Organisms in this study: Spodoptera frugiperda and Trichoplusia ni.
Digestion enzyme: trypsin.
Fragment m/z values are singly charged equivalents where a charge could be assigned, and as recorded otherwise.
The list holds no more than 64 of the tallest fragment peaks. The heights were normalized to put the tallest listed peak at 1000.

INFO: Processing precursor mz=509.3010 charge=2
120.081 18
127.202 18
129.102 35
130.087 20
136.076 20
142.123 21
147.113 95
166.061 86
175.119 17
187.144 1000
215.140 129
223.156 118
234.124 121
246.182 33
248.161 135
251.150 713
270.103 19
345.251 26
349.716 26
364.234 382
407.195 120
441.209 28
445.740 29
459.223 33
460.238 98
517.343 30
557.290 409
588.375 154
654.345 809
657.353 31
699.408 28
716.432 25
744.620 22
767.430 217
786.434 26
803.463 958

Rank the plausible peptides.
1) TISQATAVVK | 99%

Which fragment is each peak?
y1-H2O (129.102), y1-NH3 (130.087), y1 (147.113), a2 (187.144), b2 (215.140), y2 (246.182), y3 (345.251), y7-H2O^2 (349.716), y6 (588.375), y7-NH3 (699.408), y7 (716.432), y8-NH3 (786.434), y8 (803.463)

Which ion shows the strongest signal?
The ion observed at m/z 187.144 is a2. It represents the first 2 residues (TI), charge 1+, minus CO.

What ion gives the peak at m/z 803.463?
The peak at m/z 803.463 belongs to y8, i.e. the last 8 residues (SQATAVVK), charge 1+.

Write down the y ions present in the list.
y1, y2, y3, y6, y7 and y8.

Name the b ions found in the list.
b2.